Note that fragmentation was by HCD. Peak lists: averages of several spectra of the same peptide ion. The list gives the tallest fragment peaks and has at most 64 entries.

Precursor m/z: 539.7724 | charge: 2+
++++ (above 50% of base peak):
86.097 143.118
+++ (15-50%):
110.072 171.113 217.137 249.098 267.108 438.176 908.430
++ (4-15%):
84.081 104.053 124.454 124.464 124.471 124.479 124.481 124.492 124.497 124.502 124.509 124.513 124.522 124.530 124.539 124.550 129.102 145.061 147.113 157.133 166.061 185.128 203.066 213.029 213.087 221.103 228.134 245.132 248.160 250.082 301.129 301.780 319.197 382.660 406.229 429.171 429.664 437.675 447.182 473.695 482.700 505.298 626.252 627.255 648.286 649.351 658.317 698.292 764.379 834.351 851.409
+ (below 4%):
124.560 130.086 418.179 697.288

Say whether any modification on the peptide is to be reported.
None.

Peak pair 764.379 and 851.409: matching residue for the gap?
The gap is 87.030, which matches serine (S), residue mass 87.032.

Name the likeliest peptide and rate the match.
{"GLGSDGSVSATK": "99%"}

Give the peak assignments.
84.081 = K-NH3 immonium, 86.097 = L/I immonium, 129.102 = y1-H2O, 130.086 = y1-NH3, 143.118 = a2, 145.061 = int GS, 147.113 = y1, 171.113 = b2, 203.066 = int SD, 228.134 = b3, 248.160 = y2, 319.197 = y3, 406.229 = y4, 505.298 = y5, 649.351 = y7, 764.379 = y8, 851.409 = y9, 908.430 = y10

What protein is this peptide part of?
Probable pyruvate-flavodoxin oxidoreductase (ydbK, P52647), residues 424 to 435.

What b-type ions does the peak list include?
b2 and b3.

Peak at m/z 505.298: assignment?
The annotation at m/z 505.298 is y5, which stands for the last 5 residues (VSATK), charge 1+.